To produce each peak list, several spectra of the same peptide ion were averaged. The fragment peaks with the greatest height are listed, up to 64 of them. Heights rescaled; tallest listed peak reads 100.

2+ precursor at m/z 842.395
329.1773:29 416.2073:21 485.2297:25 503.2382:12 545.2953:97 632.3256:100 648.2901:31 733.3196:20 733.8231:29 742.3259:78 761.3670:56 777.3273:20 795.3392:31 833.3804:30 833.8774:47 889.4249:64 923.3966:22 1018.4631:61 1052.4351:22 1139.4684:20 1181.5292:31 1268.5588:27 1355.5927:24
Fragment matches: 545.2953 = y5; 632.3256 = y6 +S; 761.3670 = y7 +E; 889.4249 = y8 +Q; 1018.4631 = y9 +E; 1181.5292 = y10 +Y; 1268.5588 = y11 +S; 1355.5927 = y12 +S; 742.3259 = y13^2 +Q; 329.1773 = b3 +SLQ; 416.2073 = b4 +S; 503.2382 = b5 +S; 795.3392 = b7 +YE; 923.3966 = b8 +Q; 1052.4351 = b9 +E; 1139.4684 = b10 +S; 733.3196 = y13-H2O^2; 485.2297 = b5-H2O; 648.2901 = b6-H2O; 777.3273 = b7-H2O; 833.3804 = parent-H2O^2; 733.8231 = y13-H2O^2 isotope; 833.8774 = parent-H2O^2 isotope
Top hit: SLQSSYEQESPSVSR
Confidence: 99%
Other possibilities: none
Monoisotopic mass: 1682.7748 Da | Matched intensity: 100% | Residues whose order the peaks leave open: S1-L2, P11-R15

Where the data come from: Material from Zea mays was analysed. Peptide fragmentation: CID.